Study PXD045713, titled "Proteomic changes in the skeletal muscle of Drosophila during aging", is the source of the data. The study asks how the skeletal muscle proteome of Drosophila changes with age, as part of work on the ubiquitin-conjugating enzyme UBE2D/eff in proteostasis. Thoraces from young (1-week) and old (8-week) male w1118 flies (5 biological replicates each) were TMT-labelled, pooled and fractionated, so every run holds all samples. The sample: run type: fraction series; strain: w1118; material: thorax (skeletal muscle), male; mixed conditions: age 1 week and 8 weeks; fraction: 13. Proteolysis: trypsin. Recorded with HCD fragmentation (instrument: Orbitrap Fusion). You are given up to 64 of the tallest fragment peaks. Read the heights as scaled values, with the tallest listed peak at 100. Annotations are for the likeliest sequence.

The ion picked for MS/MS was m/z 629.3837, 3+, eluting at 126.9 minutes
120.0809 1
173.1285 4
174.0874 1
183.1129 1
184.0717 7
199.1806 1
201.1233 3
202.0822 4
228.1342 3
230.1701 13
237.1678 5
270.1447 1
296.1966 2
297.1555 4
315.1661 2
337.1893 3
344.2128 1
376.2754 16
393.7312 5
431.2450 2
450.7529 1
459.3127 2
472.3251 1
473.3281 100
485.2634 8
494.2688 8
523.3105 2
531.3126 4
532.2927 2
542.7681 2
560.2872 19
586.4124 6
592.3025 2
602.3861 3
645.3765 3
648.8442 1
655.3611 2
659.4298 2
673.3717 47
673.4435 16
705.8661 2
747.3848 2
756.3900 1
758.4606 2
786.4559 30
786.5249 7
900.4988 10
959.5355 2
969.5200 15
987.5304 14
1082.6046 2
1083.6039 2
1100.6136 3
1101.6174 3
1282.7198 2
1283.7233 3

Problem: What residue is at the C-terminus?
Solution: It is lysine (K).

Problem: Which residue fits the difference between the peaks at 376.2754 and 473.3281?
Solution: Difference 97.0527, in line with proline (P) (residue mass 97.0528).

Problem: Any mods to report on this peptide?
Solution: Yes - a TMT 6/10/11-plex tag on the N-terminus and a TMT 6/10/11-plex tag on K13.

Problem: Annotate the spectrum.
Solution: 376.2754 y(1) +K[TMT6plex]; 473.3281 y(2) +P; 237.1678 y(2)^2; 586.4124 y(3) +L; 673.4435 y(4) +S; 786.5249 y(5) +L; 344.2128 b(1) +[TMT6plex]-N; 431.2450 b(2) +S; 560.2872 b(3) +E; 673.3717 b(4) +L; 786.4559 b(5) +I; 900.4988 b(6) +N; 987.5304 b(7) +S; 1100.6136 b(8) +L; 655.3611 b(4)-H2O; 969.5200 b(7)-H2O; 1082.6046 b(8)-H2O; 1282.7198 b(10)-H2O; 532.2927 a(3); 645.3765 a(4); 758.4606 a(5); 959.5355 a(7); 173.1285 internal SL-CO; 174.0874 internal NS-CO; 183.1129 internal SL-H2O; 184.0717 internal NS-H2O; 201.1233 internal SL; 202.0822 internal NS; 228.1342 internal IN; 297.1555 internal INS-H2O; 315.1661 internal INS; 230.1701 cleaved tag; 1083.6039 b(8)-H2O+i; 1101.6174 b(8)+i; 1283.7233 b(10)-H2O+i

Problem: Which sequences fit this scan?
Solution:
- [TMT6plex]-NSELINSLLSLPK[TMT6plex] 0.99

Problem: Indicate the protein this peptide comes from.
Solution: Protein PDF (Pdf, O96690), residues 83 to 95.

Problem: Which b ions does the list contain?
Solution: b1, b2, b3, b4, b5, b6, b7 and b8.

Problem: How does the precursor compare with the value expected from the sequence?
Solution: The mass error is +0.1 ppm, as the calculated m/z is 629.3836.